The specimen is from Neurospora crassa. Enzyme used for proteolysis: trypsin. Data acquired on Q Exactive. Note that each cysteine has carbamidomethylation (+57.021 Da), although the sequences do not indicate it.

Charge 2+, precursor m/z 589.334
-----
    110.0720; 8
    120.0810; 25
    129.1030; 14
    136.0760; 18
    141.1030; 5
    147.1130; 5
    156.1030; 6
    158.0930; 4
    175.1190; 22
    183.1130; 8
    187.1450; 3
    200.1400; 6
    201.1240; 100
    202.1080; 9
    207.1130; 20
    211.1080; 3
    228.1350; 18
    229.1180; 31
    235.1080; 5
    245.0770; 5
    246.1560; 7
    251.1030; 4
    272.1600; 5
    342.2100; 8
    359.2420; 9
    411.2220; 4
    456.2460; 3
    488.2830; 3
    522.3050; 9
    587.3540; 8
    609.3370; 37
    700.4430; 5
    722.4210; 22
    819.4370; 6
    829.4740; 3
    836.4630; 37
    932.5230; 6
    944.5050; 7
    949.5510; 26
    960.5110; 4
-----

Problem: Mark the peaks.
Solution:
175.1190,y1
246.1560,y2
359.2420,y3
522.3050,y4
609.3370,y5
722.4210,y6
836.4630,y7
949.5510,y8
229.1180,b2
456.2460,b4
819.4370,b7
932.5230,b8
158.0930,y1-NH3
342.2100,y3-NH3
211.1080,b2-H2O
201.1240,a2
200.1400,internal LN-CO
228.1350,internal LN
251.1030,internal SY
136.0760,imm(Y)

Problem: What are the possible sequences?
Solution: DILNLSYLAR
P(correct): 0.99

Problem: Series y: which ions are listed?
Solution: y1, y2, y3, y4, y5, y6, y7 and y8.

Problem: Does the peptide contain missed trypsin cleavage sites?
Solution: Zero.

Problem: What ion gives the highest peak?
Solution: The identity of the m/z 201.1240 peak is a2: the first 2 residues (DI), charge 1+, minus CO.